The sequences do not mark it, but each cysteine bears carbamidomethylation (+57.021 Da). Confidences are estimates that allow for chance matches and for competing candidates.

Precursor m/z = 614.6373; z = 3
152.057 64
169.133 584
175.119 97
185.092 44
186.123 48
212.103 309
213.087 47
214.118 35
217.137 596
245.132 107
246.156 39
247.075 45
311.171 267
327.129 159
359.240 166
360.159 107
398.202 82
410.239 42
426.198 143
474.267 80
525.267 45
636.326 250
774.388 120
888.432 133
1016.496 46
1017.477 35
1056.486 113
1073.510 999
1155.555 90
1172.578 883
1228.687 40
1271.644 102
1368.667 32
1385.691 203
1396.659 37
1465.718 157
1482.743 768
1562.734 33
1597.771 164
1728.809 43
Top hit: IMDPNVVGQNHYDIAR
How sure: 99%
Could also be: nothing close
Molecular formula: C79H124N24O25S
Precursor mass error: +0.6 ppm
Share of listed intensity explained: 87%
Backbone bonds with an ion: 14 of 15
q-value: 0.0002
Precursor neutral mass: 1840.890 Da
Order not fixed by the main ion series: H11-Y12
Peak identities: y1 +R = 175.12 | y2 +A = 246.16 | y3 +I = 359.24 | y4 +D = 474.27 | y6 +HY = 774.39 | y7 +N = 888.43 | y8 +Q = 1016.50 | y9 +G = 1073.51 | y10 +V = 1172.58 | y11 +V = 1271.64 | y11^2 = 636.33 | y12 +N = 1385.69 | y13 +P = 1482.74 | y14 +D = 1597.77 | y15 +M = 1728.81 | b2 +IM = 245.13 | b3 +D = 360.16 | y9-17 = 1056.49 | y10-17 = 1155.56 | y12-17 = 1368.67 | y13-17 = 1465.72 | a2 = 217.14 | internal DP-28 = 185.09 | internal NV-28 = 186.12 | internal PN = 212.10 | internal DP = 213.09 | internal NV = 214.12 | internal MD = 247.08 | internal PNV = 311.17 | internal DPN = 327.13 | internal PNVV = 410.24 | internal DPNV = 426.20

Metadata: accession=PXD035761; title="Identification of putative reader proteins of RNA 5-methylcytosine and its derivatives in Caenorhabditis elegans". Sample species: Caenorhabditis elegans. Peptides were generated by digestion with trypsin. The instrument used was Q Exactive. The software merged each recognised isotope cluster into one peak at charge 1.